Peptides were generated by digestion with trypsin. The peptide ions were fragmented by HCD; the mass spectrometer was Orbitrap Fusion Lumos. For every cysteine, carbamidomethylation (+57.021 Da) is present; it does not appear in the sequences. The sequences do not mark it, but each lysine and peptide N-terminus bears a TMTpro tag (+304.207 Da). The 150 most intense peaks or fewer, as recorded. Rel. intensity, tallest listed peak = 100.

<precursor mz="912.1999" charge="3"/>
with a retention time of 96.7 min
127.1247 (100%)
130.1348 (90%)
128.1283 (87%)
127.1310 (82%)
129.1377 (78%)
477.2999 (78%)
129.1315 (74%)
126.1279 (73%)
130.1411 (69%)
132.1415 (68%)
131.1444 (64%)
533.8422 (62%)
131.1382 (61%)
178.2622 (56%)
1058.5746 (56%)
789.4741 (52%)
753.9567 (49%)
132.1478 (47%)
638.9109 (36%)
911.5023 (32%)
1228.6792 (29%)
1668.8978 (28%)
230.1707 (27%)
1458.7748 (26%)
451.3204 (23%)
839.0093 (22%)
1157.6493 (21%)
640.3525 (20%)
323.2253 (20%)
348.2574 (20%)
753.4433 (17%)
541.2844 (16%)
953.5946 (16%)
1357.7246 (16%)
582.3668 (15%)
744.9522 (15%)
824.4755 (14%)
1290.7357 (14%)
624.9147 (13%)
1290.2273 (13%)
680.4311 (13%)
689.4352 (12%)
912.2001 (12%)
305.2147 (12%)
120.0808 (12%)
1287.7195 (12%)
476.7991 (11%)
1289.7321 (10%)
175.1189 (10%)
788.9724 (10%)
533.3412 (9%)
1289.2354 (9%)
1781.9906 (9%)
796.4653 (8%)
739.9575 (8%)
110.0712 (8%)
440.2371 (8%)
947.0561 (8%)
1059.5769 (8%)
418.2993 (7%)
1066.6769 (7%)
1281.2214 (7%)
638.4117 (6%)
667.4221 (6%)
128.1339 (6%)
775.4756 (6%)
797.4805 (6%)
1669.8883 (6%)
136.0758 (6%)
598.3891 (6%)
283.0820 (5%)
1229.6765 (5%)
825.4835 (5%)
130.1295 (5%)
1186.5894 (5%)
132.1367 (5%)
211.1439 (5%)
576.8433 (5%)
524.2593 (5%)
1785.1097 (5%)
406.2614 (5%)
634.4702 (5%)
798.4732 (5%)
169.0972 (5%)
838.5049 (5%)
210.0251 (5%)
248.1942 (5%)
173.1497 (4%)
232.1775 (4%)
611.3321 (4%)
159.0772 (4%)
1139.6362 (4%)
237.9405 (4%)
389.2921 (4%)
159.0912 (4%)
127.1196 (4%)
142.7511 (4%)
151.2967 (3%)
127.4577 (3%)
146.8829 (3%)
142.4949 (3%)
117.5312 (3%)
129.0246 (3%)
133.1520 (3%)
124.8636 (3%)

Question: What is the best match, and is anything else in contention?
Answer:
1. TKDLPITEAVFSALVTGHAR, probability 99%

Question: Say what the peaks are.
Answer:
m/z 110.0712: immonium H
m/z 120.0808: immonium F
m/z 126.1279: reporter ion
m/z 127.1196: reporter ion
m/z 127.1247: reporter ion
m/z 127.1310: reporter ion
m/z 128.1283: reporter ion
m/z 128.1339: reporter ion
m/z 129.1315: reporter ion
m/z 129.1377: reporter ion
m/z 130.1295: reporter ion
m/z 130.1348: reporter ion
m/z 130.1411: reporter ion
m/z 131.1382: reporter ion
m/z 131.1444: reporter ion
m/z 132.1367: reporter ion
m/z 132.1415: reporter ion
m/z 132.1478: reporter ion
m/z 133.1520: reporter ion
m/z 159.0772: SA internal
m/z 175.1189: y1
m/z 211.1439: LP internal
m/z 305.2147: tag ion
m/z 406.2614: b1
m/z 440.2371: y4
m/z 477.2999: b3++
m/z 524.2593: y5-NH3
m/z 533.8422: b4++
m/z 541.2844: y5
m/z 582.3668: b5++
m/z 638.9109: b6++
m/z 640.3525: y6
m/z 680.4311: b7-H2O++
m/z 689.4352: b7++
m/z 744.9522: b8-H2O++
m/z 753.4433: y7
m/z 753.9567: b8++
m/z 789.4741: b9++
m/z 824.4755: y8
m/z 825.4835: y8 13C
m/z 839.0093: b10++
m/z 912.2001: precursor+++
m/z 947.0561: b12-H2O++
m/z 953.5946: b3
m/z 1058.5746: y10
m/z 1059.5769: y10 13C
m/z 1066.6769: b4
m/z 1139.6362: y11-H2O
m/z 1157.6493: y11
m/z 1228.6792: y12
m/z 1229.6765: y12 13C
m/z 1357.7246: y13
m/z 1458.7748: y14
m/z 1668.8978: y16
m/z 1669.8883: y16 13C
m/z 1781.9906: y17

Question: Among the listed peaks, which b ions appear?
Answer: b1, b3, b4, b5, b6, b7, b8, b9 and b10.